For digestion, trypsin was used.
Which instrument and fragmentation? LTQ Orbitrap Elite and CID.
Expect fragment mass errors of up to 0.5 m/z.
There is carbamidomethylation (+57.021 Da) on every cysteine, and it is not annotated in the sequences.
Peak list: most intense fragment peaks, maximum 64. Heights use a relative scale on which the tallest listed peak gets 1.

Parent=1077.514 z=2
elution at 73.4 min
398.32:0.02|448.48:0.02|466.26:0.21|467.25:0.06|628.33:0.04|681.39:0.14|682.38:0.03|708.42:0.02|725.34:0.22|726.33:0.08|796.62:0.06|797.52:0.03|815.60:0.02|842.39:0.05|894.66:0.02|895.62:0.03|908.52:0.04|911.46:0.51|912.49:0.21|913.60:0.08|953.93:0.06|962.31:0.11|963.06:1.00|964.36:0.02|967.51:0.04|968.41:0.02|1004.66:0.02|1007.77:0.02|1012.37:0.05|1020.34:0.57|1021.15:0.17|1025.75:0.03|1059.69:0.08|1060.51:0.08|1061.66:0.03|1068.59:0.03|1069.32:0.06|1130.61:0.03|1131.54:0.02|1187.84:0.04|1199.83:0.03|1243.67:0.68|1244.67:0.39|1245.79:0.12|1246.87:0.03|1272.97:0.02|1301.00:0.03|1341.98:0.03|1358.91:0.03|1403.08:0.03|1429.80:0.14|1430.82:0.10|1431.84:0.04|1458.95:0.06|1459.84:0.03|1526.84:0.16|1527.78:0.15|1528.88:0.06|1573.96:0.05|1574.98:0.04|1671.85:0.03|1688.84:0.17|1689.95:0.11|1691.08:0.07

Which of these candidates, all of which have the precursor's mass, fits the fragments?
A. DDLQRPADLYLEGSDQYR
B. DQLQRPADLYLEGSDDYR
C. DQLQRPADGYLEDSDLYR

DDLQRPADLYLEGSDQYR, listed as A. Looking at matched b and y ions, we get 19 for A, 4 for B and 3 for C.

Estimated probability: 90%
Labelled peaks: 466.26 -> y_3 | 467.25 -> y_3 isotope | 628.33 -> b_5 | 725.34 -> y_6 or b_6 | 911.46 -> b_8 | 912.49 -> b_8 isotope | 967.51 -> y_8 | 968.41 -> y_8 isotope | 1020.34 -> y_17++ | 1068.59 -> precursor-H2O++ | 1130.61 -> y_9 | 1131.54 -> y_9 isotope | 1243.67 -> y_10 | 1244.67 -> y_10 isotope | 1429.80 -> b_12 or y_12 | 1526.84 -> y_13 | 1527.78 -> y_13 isotope | 1573.96 -> b_14 | 1574.98 -> b_14 isotope | 1671.85 -> b_15-NH3 | 1688.84 -> b_15 | 1689.95 -> b_15 isotope